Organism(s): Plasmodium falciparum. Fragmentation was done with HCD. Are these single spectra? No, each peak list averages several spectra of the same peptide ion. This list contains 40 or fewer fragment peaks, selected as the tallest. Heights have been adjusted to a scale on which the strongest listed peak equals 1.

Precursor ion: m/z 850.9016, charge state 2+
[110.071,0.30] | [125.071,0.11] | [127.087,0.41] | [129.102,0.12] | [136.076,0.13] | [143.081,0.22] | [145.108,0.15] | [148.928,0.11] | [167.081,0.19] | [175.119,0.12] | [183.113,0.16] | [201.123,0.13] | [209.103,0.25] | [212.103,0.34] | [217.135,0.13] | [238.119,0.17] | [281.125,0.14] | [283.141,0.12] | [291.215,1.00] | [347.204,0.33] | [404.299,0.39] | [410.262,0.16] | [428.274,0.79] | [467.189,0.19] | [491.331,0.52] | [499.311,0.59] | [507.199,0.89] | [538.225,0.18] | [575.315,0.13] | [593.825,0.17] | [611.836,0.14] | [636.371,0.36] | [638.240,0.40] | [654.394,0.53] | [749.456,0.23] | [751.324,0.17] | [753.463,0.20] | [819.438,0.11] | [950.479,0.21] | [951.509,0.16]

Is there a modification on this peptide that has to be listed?
Yes: an iTRAQ 4-plex tag on the N-terminus and carbamidomethylation on C2.

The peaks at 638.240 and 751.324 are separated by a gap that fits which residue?
Observed 113.084, residue mass 113.084, matched to leucine or isoleucine (L/I).

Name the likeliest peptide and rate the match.
- [iTRAQ4plex]-SC[Carbamidomethyl]DMIMMILDATR 99%

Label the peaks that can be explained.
[(507.199, "b3+"), (638.240, "b4+"), (347.204, "y3+"), (950.479, "y8+"), (751.324, "b5+"), (145.108, "whole tag"), (575.315, "y5+"), (175.119, "y1+"), (819.438, "y7+")]

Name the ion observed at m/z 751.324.
m/z 751.324 is identified as b5+, representing the first 5 residues (SCDMI), charge 1+.

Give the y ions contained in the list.
y1, y3, y5, y7 and y8.

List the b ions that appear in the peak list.
b3, b4 and b5.